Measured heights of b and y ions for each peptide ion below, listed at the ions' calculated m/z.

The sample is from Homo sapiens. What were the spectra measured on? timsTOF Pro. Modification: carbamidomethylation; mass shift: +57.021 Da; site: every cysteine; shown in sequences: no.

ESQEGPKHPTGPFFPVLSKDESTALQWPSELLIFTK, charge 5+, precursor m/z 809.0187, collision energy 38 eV
447.209 100 b8++
524.308 45 y9++
531.205 49 b5
546.259 43 b10++
621.397 31 y5
696.831 82 b13++
734.481 33 y6
773.437 47 y13++
863.524 52 y7
868.426 52 b16++
924.968 87 b17++
950.556 18 y8
1047.609 46 y9
1153.618 61 y20++
1233.688 38 y10
1284.124 83 b24++
1392.654 8 b13

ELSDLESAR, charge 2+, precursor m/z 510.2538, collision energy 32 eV
333.188 25 y3
462.231 61 y4
575.315 100 y5
690.342 36 y6
777.374 67 y7
890.458 28 y8

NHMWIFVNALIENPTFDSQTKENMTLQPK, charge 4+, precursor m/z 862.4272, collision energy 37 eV
464.729 100 b7++
670.353 75 b11++
682.313 49 b5
829.381 49 b6
831.439 29 y7
928.450 54 b7
932.959 51 y16++
1054.502 59 y18++
1111.044 78 y19++
1129.539 54 b19++

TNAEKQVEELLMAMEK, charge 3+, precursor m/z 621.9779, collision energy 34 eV
216.098 95 b2
276.155 68 y2
407.196 100 y3
478.233 63 y4
515.246 19 b9++
544.273 76 b5
609.273 90 y5
672.331 79 b6
722.358 94 y6
835.442 25 y7
900.442 64 b8
964.484 51 y8
1029.485 44 b9
1320.654 39 y11

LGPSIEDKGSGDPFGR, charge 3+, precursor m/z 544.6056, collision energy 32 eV
476.262 54 y4
582.768 100 y11++
639.310 66 y12++
648.310 8 y6
682.826 70 y13++
731.352 32 y14++
735.342 29 y7
759.863 61 y15++
792.363 57 y8
920.458 45 y9
1035.485 31 y10
1164.528 31 y11

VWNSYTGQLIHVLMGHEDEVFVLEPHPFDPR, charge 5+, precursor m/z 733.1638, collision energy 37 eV
272.172 100 y2
286.155 68 b2
316.164 98 y5++
400.198 39 b3
433.219 94 y7++
554.283 75 y9++
631.320 60 y5
677.351 99 y11++
726.885 77 y12++
768.379 36 y6
865.432 51 y7
994.474 41 y8
1105.520 39 b19++
1107.558 42 y9
1228.589 58 b21++
1353.695 41 y11

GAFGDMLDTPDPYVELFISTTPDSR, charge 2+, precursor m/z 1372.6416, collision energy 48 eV
474.231 72 y4
575.278 78 y5
579.223 68 b6
676.326 21 y6
763.358 100 y7
807.334 23 b8
908.382 64 b9
1023.511 77 y9
1120.462 35 b11
1136.595 50 y10

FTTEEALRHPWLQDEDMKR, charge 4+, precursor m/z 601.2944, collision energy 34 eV
543.272 100 b9++
549.281 69 y4
678.324 83 y5
793.351 86 y6
862.438 40 y13++
897.957 99 y14++
1034.494 99 y8
1220.573 38 y9
1317.626 83 y10

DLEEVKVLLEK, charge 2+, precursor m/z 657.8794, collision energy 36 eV
276.155 86 y2
358.161 46 b3
389.239 52 y3
487.203 62 b4
502.324 42 y4
586.272 59 b5
601.392 55 y5
729.487 46 y6
813.435 40 b7
828.555 34 y7
926.519 76 b8
957.598 100 y8
1039.603 43 b9
1086.641 39 y9
1168.646 66 b10

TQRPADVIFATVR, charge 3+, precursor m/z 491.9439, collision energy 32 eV
375.235 36 y3
386.215 52 b3
403.250 64 y7++
446.272 69 y4
593.341 100 y5
669.331 99 b6
706.425 18 y6
768.400 39 b7
805.493 25 y7
881.484 23 b8